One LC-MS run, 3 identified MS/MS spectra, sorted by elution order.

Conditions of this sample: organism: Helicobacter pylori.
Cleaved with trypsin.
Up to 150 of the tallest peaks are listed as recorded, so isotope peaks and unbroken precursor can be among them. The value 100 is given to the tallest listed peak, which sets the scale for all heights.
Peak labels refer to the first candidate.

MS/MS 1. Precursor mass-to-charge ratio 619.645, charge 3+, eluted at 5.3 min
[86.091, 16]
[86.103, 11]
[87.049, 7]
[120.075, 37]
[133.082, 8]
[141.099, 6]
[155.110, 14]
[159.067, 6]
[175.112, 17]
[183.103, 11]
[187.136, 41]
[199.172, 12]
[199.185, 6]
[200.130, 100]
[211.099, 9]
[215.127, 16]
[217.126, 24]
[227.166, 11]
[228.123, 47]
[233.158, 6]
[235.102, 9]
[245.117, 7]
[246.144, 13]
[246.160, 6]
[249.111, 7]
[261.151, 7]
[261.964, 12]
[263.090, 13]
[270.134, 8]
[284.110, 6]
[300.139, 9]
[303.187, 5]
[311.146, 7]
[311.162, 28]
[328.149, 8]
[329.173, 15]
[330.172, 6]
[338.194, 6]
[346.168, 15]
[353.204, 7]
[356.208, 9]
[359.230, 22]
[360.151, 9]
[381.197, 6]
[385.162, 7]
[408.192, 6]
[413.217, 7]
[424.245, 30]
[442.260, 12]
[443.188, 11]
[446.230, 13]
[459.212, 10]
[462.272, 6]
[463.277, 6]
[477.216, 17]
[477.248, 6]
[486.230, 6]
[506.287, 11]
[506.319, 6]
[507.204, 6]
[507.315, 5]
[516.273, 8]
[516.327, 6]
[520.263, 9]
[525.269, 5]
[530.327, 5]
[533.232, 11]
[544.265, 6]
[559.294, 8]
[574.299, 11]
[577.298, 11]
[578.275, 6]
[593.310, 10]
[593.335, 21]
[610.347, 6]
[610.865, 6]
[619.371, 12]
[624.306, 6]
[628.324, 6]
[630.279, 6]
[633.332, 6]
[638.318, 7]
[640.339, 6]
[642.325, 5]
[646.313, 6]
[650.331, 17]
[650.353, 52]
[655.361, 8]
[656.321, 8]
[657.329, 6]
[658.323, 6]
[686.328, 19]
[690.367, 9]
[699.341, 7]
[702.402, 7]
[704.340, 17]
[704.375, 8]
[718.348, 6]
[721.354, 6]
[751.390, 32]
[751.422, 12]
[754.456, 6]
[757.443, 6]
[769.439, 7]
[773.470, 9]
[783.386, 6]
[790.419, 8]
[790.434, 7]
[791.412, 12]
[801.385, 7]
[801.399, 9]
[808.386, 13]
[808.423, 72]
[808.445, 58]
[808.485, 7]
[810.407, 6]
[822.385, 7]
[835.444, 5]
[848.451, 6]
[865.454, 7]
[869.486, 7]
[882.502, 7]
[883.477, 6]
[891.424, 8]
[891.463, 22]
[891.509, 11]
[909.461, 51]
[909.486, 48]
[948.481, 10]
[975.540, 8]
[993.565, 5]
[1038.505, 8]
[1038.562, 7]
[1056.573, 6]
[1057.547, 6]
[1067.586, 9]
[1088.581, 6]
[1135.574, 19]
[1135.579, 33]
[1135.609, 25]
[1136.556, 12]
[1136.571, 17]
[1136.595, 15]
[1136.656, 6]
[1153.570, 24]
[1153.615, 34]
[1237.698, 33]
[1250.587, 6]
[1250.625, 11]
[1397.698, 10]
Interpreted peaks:
329.17,b3
360.15,internal-FDP
424.25,b4-H2O
442.26,b4
446.23,y9-H2O 2+
520.26,y10-NH3 2+
577.30,y11 2+
593.34,y5
633.33,y6-NH3
650.35,y6
699.34,y13-H2O 2+
704.38,b6
751.42,y7
783.39,b7-H2O
790.42,y8-H2O
791.41,y8-NH3
801.40,b7
808.42,y8
891.46,y9-H2O
909.49,y9
948.48,b8
1135.58,y11-H2O
1136.56,y11-NH3
1153.62,y11
1250.63,y12-H2O
1397.70,y13-H2O
Likeliest peptide: NITIFDPFTGTGSFIAR [99%]
Neutral mass: 1855.913 Da

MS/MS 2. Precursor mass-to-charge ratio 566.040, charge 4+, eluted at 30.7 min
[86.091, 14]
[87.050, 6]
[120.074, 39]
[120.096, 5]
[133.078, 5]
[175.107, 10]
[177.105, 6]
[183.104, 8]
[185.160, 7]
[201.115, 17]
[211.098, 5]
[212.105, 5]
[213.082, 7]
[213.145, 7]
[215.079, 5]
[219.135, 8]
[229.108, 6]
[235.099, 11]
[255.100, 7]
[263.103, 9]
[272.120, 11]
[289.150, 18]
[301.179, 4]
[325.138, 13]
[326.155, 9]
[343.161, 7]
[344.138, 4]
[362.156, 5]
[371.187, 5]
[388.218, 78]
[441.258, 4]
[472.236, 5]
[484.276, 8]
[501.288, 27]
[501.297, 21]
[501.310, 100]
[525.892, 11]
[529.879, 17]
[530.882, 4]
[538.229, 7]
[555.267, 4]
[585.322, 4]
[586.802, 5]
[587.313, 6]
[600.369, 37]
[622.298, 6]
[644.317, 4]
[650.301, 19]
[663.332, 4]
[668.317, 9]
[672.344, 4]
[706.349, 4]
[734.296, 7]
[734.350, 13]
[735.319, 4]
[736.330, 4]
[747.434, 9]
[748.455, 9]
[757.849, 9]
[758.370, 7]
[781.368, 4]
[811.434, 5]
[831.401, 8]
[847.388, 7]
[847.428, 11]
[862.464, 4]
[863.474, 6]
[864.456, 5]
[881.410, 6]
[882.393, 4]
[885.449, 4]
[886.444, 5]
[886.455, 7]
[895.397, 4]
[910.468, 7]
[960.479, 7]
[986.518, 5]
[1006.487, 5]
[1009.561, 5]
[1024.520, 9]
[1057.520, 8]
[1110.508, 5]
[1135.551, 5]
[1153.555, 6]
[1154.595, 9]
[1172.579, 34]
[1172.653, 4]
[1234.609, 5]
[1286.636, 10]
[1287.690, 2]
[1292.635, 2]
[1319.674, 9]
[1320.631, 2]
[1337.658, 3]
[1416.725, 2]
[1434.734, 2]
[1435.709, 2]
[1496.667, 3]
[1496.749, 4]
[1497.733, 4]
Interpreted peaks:
343.16,b3
484.28,y4-NH3
501.31,y4
600.37,y5
650.30,b6-H2O
668.32,b6
747.43,y6
831.40,b14 2+
862.46,y7
1009.56,y8
1024.52,b9
1135.55,b10-H2O
1153.56,b10
1234.61,b11-H2O
1496.75,b13-H2O
1497.73,b13-NH3
Likeliest peptide: EVNPDIIKDEVFDFVIVNR [90%]
Neutral mass: 2260.131 Da

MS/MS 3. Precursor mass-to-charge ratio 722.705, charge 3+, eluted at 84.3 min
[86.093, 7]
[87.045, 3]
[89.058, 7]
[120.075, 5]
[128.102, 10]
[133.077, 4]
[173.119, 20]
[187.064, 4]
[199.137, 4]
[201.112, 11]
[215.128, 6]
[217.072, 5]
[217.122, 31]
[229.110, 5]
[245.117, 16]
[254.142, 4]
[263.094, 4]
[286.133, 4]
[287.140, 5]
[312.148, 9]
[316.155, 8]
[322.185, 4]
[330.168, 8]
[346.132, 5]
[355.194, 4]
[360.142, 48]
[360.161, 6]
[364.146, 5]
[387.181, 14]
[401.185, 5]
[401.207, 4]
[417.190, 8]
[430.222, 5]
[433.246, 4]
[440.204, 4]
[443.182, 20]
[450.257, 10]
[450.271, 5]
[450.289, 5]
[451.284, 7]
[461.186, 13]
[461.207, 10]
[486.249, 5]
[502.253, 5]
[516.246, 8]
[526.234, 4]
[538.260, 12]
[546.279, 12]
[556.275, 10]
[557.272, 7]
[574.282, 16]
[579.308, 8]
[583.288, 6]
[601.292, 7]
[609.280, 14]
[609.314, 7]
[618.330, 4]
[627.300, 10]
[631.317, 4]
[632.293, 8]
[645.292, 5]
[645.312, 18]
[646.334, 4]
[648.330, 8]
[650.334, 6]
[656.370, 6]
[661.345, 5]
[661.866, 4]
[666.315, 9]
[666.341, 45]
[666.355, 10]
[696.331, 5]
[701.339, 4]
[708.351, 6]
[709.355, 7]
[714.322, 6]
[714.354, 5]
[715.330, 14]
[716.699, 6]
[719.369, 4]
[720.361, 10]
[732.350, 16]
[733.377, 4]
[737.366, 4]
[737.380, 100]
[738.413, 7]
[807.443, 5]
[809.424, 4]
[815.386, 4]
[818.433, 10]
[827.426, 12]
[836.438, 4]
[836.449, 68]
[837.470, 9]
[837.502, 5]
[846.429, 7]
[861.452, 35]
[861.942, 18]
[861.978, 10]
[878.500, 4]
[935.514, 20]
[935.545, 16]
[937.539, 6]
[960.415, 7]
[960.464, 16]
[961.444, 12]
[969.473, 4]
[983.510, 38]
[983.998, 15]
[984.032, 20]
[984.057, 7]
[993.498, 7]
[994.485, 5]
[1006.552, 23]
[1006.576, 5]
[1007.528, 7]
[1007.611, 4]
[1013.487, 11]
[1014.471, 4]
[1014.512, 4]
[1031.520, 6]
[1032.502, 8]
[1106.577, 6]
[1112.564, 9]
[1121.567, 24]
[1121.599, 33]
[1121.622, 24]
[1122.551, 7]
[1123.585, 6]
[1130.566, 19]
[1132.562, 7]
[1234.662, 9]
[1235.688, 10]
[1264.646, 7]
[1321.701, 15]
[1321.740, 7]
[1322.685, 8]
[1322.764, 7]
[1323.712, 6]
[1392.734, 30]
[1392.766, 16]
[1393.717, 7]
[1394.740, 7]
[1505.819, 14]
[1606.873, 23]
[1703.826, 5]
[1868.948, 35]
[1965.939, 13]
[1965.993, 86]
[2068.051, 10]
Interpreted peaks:
86.09,immonium L/I
364.15,internal-FDT
433.25,y3-NH3
450.27,y3
574.28,internal-PFDTL
609.31,y11-NH3 2+
648.33,y5-H2O
661.35,y12 2+
666.36,y5
716.70,precursor-H2O 3+
719.37,y6-H2O
720.36,y6-NH3
737.38,y6
818.43,y7-H2O
827.43,b8-H2O
836.45,y7
861.45,y16 2+
935.55,y8
983.51,y18 2+
1006.55,y9
1121.60,y10
1234.66,y11
1321.70,y12
1392.73,y13
1505.82,y14
1606.87,y15
1868.95,y17
1965.99,y18
Likeliest peptide: VTPFDTLASIDAVVASEFRK [99%]
Neutral mass: 2165.093 Da